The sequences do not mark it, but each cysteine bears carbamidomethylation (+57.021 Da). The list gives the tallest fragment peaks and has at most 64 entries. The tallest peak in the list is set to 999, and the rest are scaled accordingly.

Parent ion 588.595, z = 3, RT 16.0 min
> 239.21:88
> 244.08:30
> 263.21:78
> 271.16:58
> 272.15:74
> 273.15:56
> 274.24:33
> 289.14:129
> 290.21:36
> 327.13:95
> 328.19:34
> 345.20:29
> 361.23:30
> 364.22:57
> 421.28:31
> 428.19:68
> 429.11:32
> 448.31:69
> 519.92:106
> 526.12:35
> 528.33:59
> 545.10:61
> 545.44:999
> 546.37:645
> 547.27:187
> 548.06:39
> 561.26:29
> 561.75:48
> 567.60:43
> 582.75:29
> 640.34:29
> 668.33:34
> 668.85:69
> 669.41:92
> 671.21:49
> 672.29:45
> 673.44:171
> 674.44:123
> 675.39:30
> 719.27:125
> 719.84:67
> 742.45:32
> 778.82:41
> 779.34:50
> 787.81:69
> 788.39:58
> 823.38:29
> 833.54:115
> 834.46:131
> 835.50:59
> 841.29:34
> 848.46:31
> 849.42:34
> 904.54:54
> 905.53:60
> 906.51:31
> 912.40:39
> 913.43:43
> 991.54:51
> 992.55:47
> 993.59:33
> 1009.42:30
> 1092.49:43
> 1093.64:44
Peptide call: (carb)-M(ox)HTGGETSACKPSSVR
Probability: 0.80
Other possibilities: (carb)-MH(ox)TGGETSACKPSSVR, probability 0.10
The fragments leave the site open.
From protein: Dual specificity tyrosine-phosphorylation-regulated kinase 1A (DYRK1A, Q13627)
Interpreted peaks (first sequence): 361.23 [y3] | 448.31 [y4] | 545.44 [y5] | 668.33 [y13^2] | 673.44 [y6] | 719.27 [y14^2] | 833.54 [y7] | 904.54 [y8] | 991.54 [y9] | 1092.49 [y10]

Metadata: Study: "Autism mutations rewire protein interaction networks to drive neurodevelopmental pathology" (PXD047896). Sample organism: Homo sapiens. Sample details: method: Orbitrap Fusion Lumos, label-free. Proteolytic enzyme: trypsin. MS2 fragmentation method: HCD. The fragment scans are low resolution (about ±0.5 m/z).